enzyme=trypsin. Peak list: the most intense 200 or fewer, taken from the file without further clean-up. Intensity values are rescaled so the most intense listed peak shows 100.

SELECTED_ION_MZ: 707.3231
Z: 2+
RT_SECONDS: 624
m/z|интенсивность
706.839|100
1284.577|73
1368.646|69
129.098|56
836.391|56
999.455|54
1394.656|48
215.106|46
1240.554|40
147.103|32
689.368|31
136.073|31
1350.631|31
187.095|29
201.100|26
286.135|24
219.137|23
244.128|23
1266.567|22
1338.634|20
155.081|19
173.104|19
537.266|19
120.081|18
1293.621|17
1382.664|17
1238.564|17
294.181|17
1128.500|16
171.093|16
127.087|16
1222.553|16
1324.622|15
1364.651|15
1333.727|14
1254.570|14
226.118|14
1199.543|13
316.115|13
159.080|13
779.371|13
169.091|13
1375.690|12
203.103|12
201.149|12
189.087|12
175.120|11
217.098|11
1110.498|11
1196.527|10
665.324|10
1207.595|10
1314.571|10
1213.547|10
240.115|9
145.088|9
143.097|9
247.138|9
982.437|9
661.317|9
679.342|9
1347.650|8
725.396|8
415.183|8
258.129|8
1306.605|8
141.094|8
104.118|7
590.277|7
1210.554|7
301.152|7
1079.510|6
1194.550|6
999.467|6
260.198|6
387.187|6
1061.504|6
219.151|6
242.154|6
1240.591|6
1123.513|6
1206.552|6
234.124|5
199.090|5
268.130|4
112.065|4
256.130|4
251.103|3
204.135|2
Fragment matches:
836.39,y8
999.46,y9
215.11,b2
136.07,Imm-Y
286.14,b3
537.27,y5
120.08,Imm-F
294.18,y2
1128.50,y10
1199.54,y11
316.12,int. DAE
779.37,y7
1110.50,y10-H2O
665.32,y6
1314.57,y12
982.44,y9-NH3
415.18,b4
387.19,a4
268.13,b3-H2O
Proposed peptide: VDAEYGNQGADFK
How sure: probable
Calculated mass: 1412.6208 Da
Cleavages seen: 9 of 12
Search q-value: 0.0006
Measured neutral mass: 1412.632 Da